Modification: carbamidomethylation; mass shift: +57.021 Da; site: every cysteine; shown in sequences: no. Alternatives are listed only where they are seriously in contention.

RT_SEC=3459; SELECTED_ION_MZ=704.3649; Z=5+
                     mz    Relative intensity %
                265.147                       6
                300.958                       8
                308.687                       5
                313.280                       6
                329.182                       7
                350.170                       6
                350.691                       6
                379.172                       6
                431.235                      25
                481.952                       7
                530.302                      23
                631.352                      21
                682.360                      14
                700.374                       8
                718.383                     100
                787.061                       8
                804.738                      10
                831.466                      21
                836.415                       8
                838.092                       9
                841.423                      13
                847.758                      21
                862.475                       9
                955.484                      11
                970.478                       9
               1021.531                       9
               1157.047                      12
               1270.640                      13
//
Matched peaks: 431.235 [y3+ +QQR] | 530.302 [y4+ +V] | 631.352 [y5+ +T] | 718.383 [y6+ +S] | 831.466 [y7+ +I] | 329.182 [b3+ +VQT] | 1270.640 [b23++] | 700.374 [y6-H2O+] | 350.691 [y6-H2O++]
Call: VQTSSGEKPVRELVKDDAWLDGEFISTVQQR 60%

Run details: Sample species: Arabidopsis thaliana. Recorded for this sample: strain: Col-0; material: seedlings; time: 2 weeks old. Peptides were produced with trypsin as the protease. For these measurements the instrument was Q Exactive and fragmentation was done by HCD.